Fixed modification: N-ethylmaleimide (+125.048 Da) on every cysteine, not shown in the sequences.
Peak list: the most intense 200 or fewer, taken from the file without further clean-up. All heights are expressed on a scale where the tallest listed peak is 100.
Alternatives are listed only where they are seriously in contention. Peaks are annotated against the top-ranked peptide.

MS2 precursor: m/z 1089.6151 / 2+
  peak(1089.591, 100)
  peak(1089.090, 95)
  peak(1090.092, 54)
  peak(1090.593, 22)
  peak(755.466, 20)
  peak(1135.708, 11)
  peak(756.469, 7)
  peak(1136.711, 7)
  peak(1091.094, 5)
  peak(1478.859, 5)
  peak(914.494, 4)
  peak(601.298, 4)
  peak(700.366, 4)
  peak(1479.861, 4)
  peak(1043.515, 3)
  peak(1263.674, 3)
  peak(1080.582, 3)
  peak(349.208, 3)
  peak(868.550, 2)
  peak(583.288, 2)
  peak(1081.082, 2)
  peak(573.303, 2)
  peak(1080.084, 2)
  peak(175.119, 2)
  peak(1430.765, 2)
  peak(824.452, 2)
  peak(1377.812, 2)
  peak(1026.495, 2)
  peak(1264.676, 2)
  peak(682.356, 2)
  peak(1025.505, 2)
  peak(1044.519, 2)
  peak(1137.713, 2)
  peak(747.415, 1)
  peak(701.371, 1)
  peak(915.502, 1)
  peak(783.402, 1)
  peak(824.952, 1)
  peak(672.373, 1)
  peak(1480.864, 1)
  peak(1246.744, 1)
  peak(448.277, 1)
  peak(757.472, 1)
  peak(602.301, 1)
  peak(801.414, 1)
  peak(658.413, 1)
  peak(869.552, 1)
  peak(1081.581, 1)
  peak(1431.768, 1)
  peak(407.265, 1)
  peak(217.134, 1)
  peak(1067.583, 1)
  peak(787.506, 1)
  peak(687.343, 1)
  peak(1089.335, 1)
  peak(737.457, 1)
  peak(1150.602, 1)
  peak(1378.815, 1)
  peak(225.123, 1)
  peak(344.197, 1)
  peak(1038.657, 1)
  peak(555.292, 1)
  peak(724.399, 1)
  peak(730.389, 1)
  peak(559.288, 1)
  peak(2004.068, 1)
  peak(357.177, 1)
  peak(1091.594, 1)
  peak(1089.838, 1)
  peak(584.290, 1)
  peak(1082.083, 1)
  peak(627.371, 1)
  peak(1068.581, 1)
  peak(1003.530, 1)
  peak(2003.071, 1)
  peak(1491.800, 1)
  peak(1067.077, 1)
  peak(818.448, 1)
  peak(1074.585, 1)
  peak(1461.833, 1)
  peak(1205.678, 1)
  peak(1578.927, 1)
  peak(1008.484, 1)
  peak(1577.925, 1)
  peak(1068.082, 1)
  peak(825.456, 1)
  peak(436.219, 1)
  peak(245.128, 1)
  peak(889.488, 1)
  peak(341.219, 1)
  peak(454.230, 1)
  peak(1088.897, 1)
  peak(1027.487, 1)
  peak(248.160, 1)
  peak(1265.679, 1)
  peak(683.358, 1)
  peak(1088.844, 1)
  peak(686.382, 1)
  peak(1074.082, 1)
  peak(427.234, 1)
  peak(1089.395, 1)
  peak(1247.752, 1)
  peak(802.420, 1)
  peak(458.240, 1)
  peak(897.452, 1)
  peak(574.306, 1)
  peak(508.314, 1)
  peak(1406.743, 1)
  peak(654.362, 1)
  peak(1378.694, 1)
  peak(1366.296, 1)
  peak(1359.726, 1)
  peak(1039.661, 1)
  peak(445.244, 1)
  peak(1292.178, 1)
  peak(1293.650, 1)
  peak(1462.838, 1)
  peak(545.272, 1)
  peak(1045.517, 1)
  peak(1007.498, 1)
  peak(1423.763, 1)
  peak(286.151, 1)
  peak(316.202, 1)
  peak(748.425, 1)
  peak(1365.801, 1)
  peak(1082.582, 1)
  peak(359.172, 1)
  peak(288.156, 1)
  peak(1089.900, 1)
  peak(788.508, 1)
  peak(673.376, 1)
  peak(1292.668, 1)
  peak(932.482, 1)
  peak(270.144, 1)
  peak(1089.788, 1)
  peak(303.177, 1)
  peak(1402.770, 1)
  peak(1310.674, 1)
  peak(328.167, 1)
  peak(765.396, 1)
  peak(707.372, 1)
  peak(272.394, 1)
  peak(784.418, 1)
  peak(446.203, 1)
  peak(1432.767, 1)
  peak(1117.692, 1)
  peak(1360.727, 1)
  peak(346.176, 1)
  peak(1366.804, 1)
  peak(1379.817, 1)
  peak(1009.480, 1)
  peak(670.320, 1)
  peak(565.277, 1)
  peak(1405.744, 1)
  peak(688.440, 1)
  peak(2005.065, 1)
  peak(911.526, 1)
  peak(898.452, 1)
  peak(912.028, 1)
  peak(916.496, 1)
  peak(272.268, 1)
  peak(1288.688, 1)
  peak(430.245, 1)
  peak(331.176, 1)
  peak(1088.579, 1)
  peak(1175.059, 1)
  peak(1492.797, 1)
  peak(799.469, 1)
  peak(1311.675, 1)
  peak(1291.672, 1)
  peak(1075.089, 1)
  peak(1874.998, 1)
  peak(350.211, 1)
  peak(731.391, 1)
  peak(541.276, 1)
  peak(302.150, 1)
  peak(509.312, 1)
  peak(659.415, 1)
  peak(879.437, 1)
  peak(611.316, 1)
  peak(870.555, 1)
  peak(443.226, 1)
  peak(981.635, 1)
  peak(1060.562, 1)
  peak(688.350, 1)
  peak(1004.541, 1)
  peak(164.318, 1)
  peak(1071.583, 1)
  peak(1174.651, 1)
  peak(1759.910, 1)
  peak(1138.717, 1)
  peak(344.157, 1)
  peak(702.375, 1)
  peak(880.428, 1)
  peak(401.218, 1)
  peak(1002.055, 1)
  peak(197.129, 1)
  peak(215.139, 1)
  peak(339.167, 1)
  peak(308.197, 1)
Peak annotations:
ion	m/z
y7	755.47
y11	1135.71
y7 iso1	756.47
y11 iso1	1136.71
y14	1478.86
b6	601.30
b7	700.37
y14 iso1	1479.86
b10	1043.52
y3	349.21
y8	868.55
b6-H2O	583.29
a6	573.30
y13	1377.81
b10-NH3	1026.50
b7-H2O	682.36
b10-H2O	1025.51
b10 iso1	1044.52
y11 iso2	1137.71
b7 iso1	701.37
b8-H2O	783.40
a7	672.37
y14 iso2	1480.86
y12-NH3	1246.74
y4	448.28
y7 iso2	757.47
b6 iso1	602.30
b8	801.41
y6	658.41
y8 iso1	869.55
internal PPLV	407.27
internal PF-CO	217.13
internal PFVTNQ	687.34
y7-H2O	737.46
y13 iso1	1378.82
b2-H2O	225.12
internal PFV	344.20
y10	1038.66
internal PFVTN	559.29
b4	357.18
b6-H2O iso1	584.29
y14-NH3	1461.83
y15 iso1	1578.93
y15	1577.93
b5-H2O	436.22
internal PF	245.13
b5	454.23
y2	248.16
b7-H2O iso1	683.36
y12-NH3 iso1	1247.75
b8 iso1	802.42
b9-H2O	897.45
a6 iso1	574.31
internal PPLVT	508.31
b14-NH3	1406.74
y10 iso1	1039.66
internal PFVT	445.24
b13-NH3	1293.65
y14-NH3 iso1	1462.84
b10 iso2	1045.52
b14	1423.76
internal GGPF	359.17
a7 iso1	673.38
b13	1310.67
y11-H2O	1117.69
y13 iso2	1379.82
b14-H2O	1405.74
y17²⁺	911.53
b9-H2O iso1	898.45
y17²⁺ iso1	912.03
b13 iso1	1311.68
y3 iso1	350.21
internal GPF	302.15
y6 iso1	659.42
y8 iso2	870.56
internal VTNQ	443.23
y9	981.64
internal PFVTNQ iso1	688.35
y11 iso3	1138.72
internal TNQ	344.16
b7 iso2	702.38
internal GPFV	401.22
a2	215.14
b4-H2O	339.17
internal LPP	308.20
Putative peptide: (ac)-LSGGPFVTNQPGLLPPLVTTK
How sure: likely

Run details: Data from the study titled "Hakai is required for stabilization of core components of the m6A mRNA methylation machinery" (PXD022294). Sample species: Drosophila melanogaster. Sample details: strain: S2R+; material: cells; genotype: control knockdown (lacZ dsRNA). For digestion, trypsin was used. The fragmentation method was HCD, and the measurements were made on Q Exactive Plus.